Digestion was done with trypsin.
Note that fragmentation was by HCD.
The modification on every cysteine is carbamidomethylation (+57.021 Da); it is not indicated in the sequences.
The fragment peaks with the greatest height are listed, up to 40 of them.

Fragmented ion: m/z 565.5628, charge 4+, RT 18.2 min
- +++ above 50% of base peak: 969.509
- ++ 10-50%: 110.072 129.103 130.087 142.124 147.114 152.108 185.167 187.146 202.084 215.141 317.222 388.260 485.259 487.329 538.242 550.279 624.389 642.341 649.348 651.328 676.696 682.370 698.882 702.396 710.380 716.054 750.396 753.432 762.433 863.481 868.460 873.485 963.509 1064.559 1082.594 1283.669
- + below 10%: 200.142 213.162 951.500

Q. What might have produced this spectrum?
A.
1. LTGNQHLVISNITDEHVAGIK | 0.99

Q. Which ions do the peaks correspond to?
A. y1 at 147.114 | y3 at 317.222 | y4 at 388.260 | y5 at 487.329 | y6 at 624.389 | y7 at 753.432 | y8 at 868.460 | y9 at 969.509 | y9²⁺ at 485.259 | y10 at 1082.594 | y12 at 1283.669 | y12²⁺ at 642.341 | y13²⁺ at 698.882 | y16²⁺ at 873.485 | y19³⁺ at 682.370 | y20³⁺ at 716.054 | b2 at 215.141 | b6 at 651.328 | b8 at 863.481 | y1-H2O at 129.103 | y1-NH3 at 130.087 | y9-H2O at 951.500 | a2 at 187.146 | internal LV-CO at 185.167 | internal SN at 202.084 | internal LV at 213.162 | Imm-H at 110.072

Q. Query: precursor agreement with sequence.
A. theoretical_mz=565.5578; error=+8.9 ppm.

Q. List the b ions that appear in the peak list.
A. b2, b6 and b8.

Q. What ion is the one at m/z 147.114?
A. m/z 147.114 is assigned as y1, that is, the last residue (K), charge 1+.